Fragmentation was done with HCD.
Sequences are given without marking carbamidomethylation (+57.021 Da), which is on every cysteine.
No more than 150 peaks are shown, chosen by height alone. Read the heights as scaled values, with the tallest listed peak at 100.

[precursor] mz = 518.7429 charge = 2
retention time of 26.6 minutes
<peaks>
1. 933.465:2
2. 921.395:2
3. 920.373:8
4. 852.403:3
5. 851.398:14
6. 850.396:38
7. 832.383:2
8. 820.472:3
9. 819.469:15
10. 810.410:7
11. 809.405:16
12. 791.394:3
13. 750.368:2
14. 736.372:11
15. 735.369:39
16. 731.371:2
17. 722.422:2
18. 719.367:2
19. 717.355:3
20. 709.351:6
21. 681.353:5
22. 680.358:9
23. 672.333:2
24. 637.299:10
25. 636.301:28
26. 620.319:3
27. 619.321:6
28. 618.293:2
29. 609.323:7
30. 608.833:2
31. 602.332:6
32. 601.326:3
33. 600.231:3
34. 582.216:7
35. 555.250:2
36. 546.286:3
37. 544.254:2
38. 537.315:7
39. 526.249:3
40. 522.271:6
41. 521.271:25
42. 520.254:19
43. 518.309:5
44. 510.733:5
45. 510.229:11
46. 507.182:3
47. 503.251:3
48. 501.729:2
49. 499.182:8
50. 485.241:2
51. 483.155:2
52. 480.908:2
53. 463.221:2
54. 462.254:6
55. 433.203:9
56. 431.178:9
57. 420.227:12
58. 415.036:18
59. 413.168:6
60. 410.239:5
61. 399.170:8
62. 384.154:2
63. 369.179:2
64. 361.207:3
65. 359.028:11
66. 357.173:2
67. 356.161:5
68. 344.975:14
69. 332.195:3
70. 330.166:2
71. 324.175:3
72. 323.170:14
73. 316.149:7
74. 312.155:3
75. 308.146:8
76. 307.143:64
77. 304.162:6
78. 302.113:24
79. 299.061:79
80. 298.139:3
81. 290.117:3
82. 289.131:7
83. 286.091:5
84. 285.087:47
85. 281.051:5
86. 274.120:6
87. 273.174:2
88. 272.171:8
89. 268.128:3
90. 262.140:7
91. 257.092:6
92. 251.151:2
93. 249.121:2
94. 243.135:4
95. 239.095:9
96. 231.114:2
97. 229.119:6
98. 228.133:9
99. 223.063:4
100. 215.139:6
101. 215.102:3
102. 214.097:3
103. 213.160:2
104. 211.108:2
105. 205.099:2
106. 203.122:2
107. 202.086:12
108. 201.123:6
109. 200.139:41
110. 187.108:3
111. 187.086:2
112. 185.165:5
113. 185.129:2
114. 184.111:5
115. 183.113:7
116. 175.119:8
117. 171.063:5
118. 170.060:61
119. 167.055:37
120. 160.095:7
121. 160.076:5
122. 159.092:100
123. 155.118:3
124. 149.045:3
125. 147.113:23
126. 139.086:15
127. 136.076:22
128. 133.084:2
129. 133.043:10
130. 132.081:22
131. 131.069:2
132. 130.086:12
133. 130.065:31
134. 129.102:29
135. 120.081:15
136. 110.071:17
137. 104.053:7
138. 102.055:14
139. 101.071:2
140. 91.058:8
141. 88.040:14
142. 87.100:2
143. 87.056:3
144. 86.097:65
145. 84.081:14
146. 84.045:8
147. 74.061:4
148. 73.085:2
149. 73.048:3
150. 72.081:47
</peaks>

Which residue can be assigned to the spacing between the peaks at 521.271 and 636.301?
The match is aspartate (D): gap 115.030, residue mass 115.027.

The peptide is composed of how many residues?
The peptide has 8 residues.

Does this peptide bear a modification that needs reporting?
No, there is none to report.

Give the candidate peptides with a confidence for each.
WDVDTICK
Conf.: 99%

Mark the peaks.
Imm-V 72.081, Imm-V M+1 73.085, Imm-T 74.061, Imm-K-NH3 84.081, Imm-L/I 86.097, Imm-L/I M+1 87.100, Imm-D 88.040, y1-H2O 129.102, y1-NH3 130.086, Imm-C(cam) 133.043, y1 147.113, Imm-W 159.092, Imm-W M+1 160.095, a2 274.120, y2-H2O 289.131, y2-NH3 290.117, internal-VDT-H2O 298.139, b2 302.113, y2 307.143, y2 M+1 308.146, internal-DTI-H2O 312.155, internal-VDT 316.149, internal-DTI 330.166, y3 420.227, internal-DVDT 431.178, precursor-NH3++ 510.229, precursor-NH3++ M+1 510.733, y4 521.271, y4 M+1 522.271, y5-H2O 618.293, y5 636.301, y5 M+1 637.299, y6-H2O 717.355, y6 735.369, y6 M+1 736.372, y7-H2O 832.383, y7 850.396, y7 M+1 851.398, y7 M+2 852.403

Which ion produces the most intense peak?
At m/z 159.092 the ion is Imm-W, which denotes the immonium ion of tryptophan.

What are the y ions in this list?
y1, y2, y3, y4, y5, y6 and y7.

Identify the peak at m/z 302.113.
The signal at m/z 302.113 corresponds to b2, namely the first 2 residues (WD), charge 1+.

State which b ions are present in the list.
b2.